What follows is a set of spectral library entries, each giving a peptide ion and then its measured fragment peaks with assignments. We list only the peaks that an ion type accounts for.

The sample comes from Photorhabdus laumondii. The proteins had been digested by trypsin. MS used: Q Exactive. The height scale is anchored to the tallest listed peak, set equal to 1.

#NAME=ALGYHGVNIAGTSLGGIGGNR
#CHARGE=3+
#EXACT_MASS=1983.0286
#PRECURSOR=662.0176
mass,RelativeIntensity,Ion
630.332,1.00,y7
812.406,0.29,b8
403.205,0.28,y4
573.311,0.26,y6
743.417,0.24,y8
925.490,0.21,b9
830.448,0.17,y9
988.518,0.17,y11
996.527,0.16,b10
1223.620,0.09,b13-H2O
1053.548,0.09,b11
463.248,0.09,b9^2+
175.119,0.08,y1
612.314,0.08,b13-H2O^2+
157.134,0.08,a2
516.289,0.07,y5
498.767,0.05,b10^2+
698.363,0.05,b7
185.129,0.05,b2
346.184,0.05,y3
970.507,0.05,y11-H2O
931.496,0.04,y10
406.707,0.04,b8^2+
1059.556,0.04,y12
1136.586,0.04,b12-H2O
568.796,0.04,b12-H2O^2+
971.498,0.04,y11-NH3
1041.546,0.04,y12-H2O
159.077,0.03,int GT
1241.631,0.03,b13
897.500,0.03,a9
542.277,0.03,b5
228.134,0.03,int NI
Confidence in the match: confident

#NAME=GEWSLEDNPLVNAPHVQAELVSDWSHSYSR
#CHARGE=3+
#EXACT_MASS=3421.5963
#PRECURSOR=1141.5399
mass,RelativeIntensity,Ion
1246.632,1.00,y22^2+
1092.020,0.53,y19^2+
999.479,0.50,y17^2+
1124.480,0.41,y9
1425.678,0.38,b13
922.418,0.38,y7
1361.155,0.34,y24^2+
1303.651,0.31,y23^2+
460.183,0.26,b4
1997.963,0.25,y17
1034.999,0.22,y18^2+
1223.549,0.22,y10
1664.774,0.20,y14
373.151,0.18,b3
442.172,0.18,b4-H2O
1417.175,0.17,y25-NH3^2+
1525.736,0.17,y27^2+
555.256,0.17,b5-H2O
1482.220,0.17,y26^2+
1536.707,0.16,y13
1336.630,0.15,y11
736.337,0.15,y6
1198.598,0.14,y21^2+ isotope
1238.116,0.13,y22-NH3^2+
1465.676,0.13,y12
512.246,0.13,y4
1037.448,0.10,y8
274.120,0.09,int WS
649.305,0.09,y5
1352.653,0.09,y24-NH3^2+
573.266,0.09,b5
950.950,0.09,y16^2+
702.309,0.09,b6
931.378,0.09,b8
1198.101,0.09,y21^2+
1763.844,0.08,y15
914.349,0.08,b8-NH3
1416.680,0.08,y25-H2O^2+
2183.052,0.08,y19
1295.130,0.08,y23-NH3^2+
495.292,0.07,int PLVNA
817.331,0.07,b7
1083.510,0.07,y19-NH3^2+
1240.593,0.07,b11
684.299,0.07,b6-H2O
545.269,0.07,a5
913.362,0.06,b8-H2O
235.120,0.06,int PH
2069.958,0.06,b19-NH3
424.255,0.06,int NPLV
516.244,0.06,int EWSL
Confidence in the match: confident

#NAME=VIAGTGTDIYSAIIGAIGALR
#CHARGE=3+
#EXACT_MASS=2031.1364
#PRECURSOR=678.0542
mass,RelativeIntensity,Ion
657.405,1.00,y7
770.489,0.54,y8
416.262,0.26,y4
185.165,0.21,a2
600.385,0.16,y6
213.160,0.16,b2
529.346,0.15,y5
883.572,0.13,y9
1149.579,0.12,b12
1131.570,0.11,b12-H2O
828.446,0.10,b9
715.363,0.09,b8
141.066,0.09,int GT-H2O
159.076,0.09,int GT
1060.531,0.08,b11-H2O
274.104,0.08,int GTD
1041.643,0.07,y11
810.437,0.06,b9-H2O
175.119,0.06,y1
954.617,0.06,y10
359.240,0.05,y3
1204.717,0.05,y12
171.113,0.05,int IG
242.151,0.04,int IAG
284.198,0.04,b3
1262.662,0.04,b13
1205.703,0.04,y12 isotope
Confidence in the match: confident

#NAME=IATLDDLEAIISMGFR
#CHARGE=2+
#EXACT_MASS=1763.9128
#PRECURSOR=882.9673
mass,RelativeIntensity,Ion
1023.529,1.00,y9
1366.668,0.87,y12
894.488,0.83,y8
710.366,0.73,y6
597.282,0.63,y5
823.450,0.53,y7
185.129,0.46,b2
286.176,0.46,b3
1251.643,0.44,y11
268.166,0.43,b3-H2O
1136.614,0.38,y10
187.144,0.28,int TL-CO
1479.752,0.24,y13
157.134,0.21,a2
611.304,0.21,b6-H2O
175.119,0.19,y1
629.313,0.18,b6
379.210,0.18,y3
1580.799,0.18,y14
330.167,0.17,int TLD
215.139,0.17,int TL
445.190,0.15,int TLDD
510.247,0.13,y4
344.145,0.12,int LDD
381.251,0.12,b4-H2O
942.481,0.09,b9
201.123,0.09,int IS
173.092,0.09,int AT
401.206,0.08,int ATLD
229.119,0.08,int LD
853.428,0.08,b8-H2O
874.454,0.08,parent-NH3^2+
924.469,0.08,b9-H2O
496.276,0.08,b5-H2O
724.393,0.07,b7-H2O
445.253,0.07,int IISM
742.403,0.07,b7
514.290,0.07,b5
457.230,0.06,int LDDL
Confidence in the match: confident

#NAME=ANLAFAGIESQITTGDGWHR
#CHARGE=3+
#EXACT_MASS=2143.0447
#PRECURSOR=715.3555
mass,RelativeIntensity,Ion
186.088,1.00,b2
929.423,0.71,y8
299.172,0.52,b3
1042.508,0.33,y9
555.280,0.32,y4
828.376,0.30,y7
1257.600,0.27,y11
727.326,0.24,y6
175.119,0.23,y1
1386.645,0.22,y12
169.061,0.20,b2-NH3
887.930,0.18,y16^2+
370.209,0.16,b4
778.877,0.15,y14^2+
1170.567,0.13,y10
923.448,0.13,y17^2+
353.182,0.13,b4-NH3
312.179,0.11,y2
276.135,0.11,int FAG
219.113,0.09,int AF
228.135,0.09,int NL
242.150,0.09,int QI
185.129,0.09,int LA
157.134,0.08,int LA-CO
629.303,0.08,y11^2+
191.118,0.08,int AF-CO
670.306,0.07,y5
693.821,0.07,y12^2+
271.176,0.07,a3
216.098,0.07,int SQ
347.173,0.07,int AFAG
215.139,0.07,int IT
171.113,0.07,int GI
500.249,0.06,b5-NH3
158.093,0.06,a2
Confidence in the match: confident